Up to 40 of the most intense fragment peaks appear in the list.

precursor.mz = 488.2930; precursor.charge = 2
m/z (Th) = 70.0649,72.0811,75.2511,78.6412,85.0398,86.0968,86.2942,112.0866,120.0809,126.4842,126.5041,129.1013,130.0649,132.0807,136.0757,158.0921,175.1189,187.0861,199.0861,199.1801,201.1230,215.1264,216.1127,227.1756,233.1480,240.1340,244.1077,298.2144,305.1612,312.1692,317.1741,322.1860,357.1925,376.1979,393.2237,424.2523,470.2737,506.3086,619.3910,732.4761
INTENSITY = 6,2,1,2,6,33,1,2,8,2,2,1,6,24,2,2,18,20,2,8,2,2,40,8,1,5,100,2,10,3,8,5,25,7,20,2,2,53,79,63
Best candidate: GWLLIAFR, almost certain, 99%
Modified residues: none; Elemental formula: C49H74N12O9; Matched intensity: 83%; Bonds covered: 6 of 7; From protein: laccase (SMACR_06098, A0A8S8ZT16); Residues: 530-537; Neutral mass: 974.571 Da; Residues whose order the peaks leave open: G1-W2
Fragment assignments:
b2 244.1077
y5 619.3910
y6 732.4761
y4 506.3086
a2 216.1127
Imm-L/I 86.0968
b3 357.1925
y3 393.2237
y1 175.1189
y2-NH3 305.1612
internal LL 227.1756
internal LL-CO 199.1801
Imm-F 120.0809
y3-NH3 376.1979
y2 322.1860
b4 470.2737
internal LIA 298.2144
y1-NH3 158.0921
Imm-R-NH3 112.0866

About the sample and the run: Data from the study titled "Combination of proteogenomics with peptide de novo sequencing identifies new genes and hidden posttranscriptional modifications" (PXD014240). The origin of the sample is Sordaria macrospora. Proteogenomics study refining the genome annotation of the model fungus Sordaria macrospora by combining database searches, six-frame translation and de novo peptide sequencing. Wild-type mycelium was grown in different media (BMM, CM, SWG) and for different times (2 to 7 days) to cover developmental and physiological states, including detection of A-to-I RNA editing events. Experimental condition: strain: R19027 (wild type); genotype: wild type; genome: PRJNA391581; material: mycelium; time: 7 days; medium: BMM liquid medium; method: trypsin digestion, pH 8. Digestion enzyme: trypsin.